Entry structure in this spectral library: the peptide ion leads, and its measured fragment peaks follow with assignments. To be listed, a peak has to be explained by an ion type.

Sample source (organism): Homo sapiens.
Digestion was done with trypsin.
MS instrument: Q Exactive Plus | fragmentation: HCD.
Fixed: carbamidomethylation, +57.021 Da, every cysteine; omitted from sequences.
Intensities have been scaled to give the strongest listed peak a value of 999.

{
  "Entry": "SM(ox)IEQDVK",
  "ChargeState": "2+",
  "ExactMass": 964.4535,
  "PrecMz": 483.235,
  "peaks": [[101.07, 185, "Q immonium"], [102.06, 252, "E immonium"], [129.10, 999, "y1-H2O"], [130.09, 344, "y1-NH3"], [147.11, 582, "y1"], [171.08, 171, "b2-CH4SO"], [235.07, 299, "b2"], [246.18, 339, "y2"], [348.16, 56, "b3"], [361.21, 70, "y3"], [451.24, 59, "prec-CH4SO^2"], [486.22, 126, "int(IEQD)"], [489.27, 122, "y4"], [600.30, 86, "y5-H2O"], [605.26, 97, "b5"], [618.31, 174, "y5"], [656.29, 55, "b6-CH4SO"], [731.39, 351, "y6"]]
}
Confidence: firm

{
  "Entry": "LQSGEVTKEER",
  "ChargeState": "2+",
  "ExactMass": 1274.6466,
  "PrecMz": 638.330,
  "peaks": [[101.07, 91, "Q immonium"], [101.11, 125, "K immonium"], [102.06, 82, "E immonium"], [175.12, 251, "y1"], [225.12, 79, "b2-NH3"], [242.15, 221, "b2"], [304.16, 101, "y2"], [573.28, 142, "y10-NH3^2"], [761.41, 149, "y6"], [947.48, 150, "y8"], [1016.49, 105, "y9-H2O"], [1034.51, 999, "y9"]]
}
Confidence: firm